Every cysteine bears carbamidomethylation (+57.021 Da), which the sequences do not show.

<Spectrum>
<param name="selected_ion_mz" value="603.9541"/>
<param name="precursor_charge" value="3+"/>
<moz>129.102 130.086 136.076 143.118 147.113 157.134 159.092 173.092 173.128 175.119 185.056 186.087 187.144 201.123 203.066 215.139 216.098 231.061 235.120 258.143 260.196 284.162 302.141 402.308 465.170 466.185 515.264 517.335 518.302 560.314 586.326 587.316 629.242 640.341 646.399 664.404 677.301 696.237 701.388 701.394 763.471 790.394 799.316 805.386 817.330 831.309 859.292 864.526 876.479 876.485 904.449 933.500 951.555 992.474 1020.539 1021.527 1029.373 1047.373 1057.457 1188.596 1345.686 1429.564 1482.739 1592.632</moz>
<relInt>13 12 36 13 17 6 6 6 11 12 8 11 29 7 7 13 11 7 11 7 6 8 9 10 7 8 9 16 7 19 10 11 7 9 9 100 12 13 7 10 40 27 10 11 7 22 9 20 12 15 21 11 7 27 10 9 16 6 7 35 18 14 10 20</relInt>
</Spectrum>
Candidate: DDPHACYSTVFDK(me)LK
Est. probability: 85%
PTMs: methylation on K13
Chemical formula: C80H120N20O26S
Monoisotopic mass: 1808.8403 Da
Error: +0.1 ppm
Bonds covered: 12 of 14
Source protein: Albumin (ALB, P02769)
Position in protein: 387-401
Precursor neutral mass: 1808.840 Da
Ion assignments:
- 664.404: y5
- 763.471: y6
- 136.076: imm. Y
- 790.394: y13²⁺
- 831.309: a7
- 864.526: y7
- 1345.686: y11
- 147.113: y1
- 1029.373: b9-H2O
- 517.335: y4
- 696.237: b6
- 129.102: y1-H2O
- 130.086: y1-NH3
- 173.128: int TV-CO
- 235.120: int PH
- 1482.739: y12
- 402.308: y3
- 859.292: b7
- 646.399: y5-H2O
- 466.185: int PHAC
- 951.555: y8
- 201.123: int TV
- 231.061: b2
- 258.143: int DK(me)
- 203.066: a2
- 465.170: b4
- 260.196: y2
- 1047.373: b9

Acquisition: The biological source of the sample is Arabidopsis thaliana. The sample: strain: Col-0; material: root; treatment: biotin 150 µM, 1 h; extract: streptavidin pull-down of biotinylated proteins. Enzyme used for proteolysis: trypsin. Acquisition instrument: Q Exactive HF. Multiply charged fragments may be listed at their singly charged m/z, since the data were charge-deconvoluted.